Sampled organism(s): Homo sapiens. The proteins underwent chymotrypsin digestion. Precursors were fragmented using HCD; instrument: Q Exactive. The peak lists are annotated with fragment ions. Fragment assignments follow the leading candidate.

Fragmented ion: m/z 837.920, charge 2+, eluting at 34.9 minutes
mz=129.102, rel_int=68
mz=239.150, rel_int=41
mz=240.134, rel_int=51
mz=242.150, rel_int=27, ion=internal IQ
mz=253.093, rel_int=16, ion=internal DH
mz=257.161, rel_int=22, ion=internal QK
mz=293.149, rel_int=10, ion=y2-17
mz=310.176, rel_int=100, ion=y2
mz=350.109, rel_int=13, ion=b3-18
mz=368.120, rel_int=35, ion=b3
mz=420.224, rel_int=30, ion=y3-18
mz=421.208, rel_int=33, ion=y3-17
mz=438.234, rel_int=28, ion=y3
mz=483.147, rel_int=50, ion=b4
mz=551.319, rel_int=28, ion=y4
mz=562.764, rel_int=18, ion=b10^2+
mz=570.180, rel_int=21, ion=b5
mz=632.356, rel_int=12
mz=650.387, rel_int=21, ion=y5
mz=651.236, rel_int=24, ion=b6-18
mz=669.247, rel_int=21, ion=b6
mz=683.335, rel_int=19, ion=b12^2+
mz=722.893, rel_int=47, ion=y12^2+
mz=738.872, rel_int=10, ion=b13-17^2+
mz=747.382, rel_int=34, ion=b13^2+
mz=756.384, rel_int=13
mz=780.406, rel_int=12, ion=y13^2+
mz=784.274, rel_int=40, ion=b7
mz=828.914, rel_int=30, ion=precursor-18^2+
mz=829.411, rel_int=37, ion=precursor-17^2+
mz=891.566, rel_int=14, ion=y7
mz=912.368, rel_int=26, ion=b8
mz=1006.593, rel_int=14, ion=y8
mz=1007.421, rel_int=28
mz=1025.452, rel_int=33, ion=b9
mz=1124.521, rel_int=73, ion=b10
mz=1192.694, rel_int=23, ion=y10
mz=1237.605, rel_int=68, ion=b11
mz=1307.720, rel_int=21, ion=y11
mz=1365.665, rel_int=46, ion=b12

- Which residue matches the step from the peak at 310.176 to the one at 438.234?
  Gap 128.058: glutamine (Q), residue mass 128.059.

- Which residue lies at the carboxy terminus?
  Residue: tyrosine (Y).

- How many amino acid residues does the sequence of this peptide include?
  It has 14 residues.

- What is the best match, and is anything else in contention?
  DDHDSVDKIVIQKY - very strong, 99%

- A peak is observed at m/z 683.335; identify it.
  The signal at m/z 683.335 corresponds to b12^2+, namely the first 12 residues (DDHDSVDKIVIQ), charge 2+.

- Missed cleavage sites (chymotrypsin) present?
  No missed sites.

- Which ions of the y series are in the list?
  y2, y3, y4, y5, y7, y8, y10, y11, y12 and y13.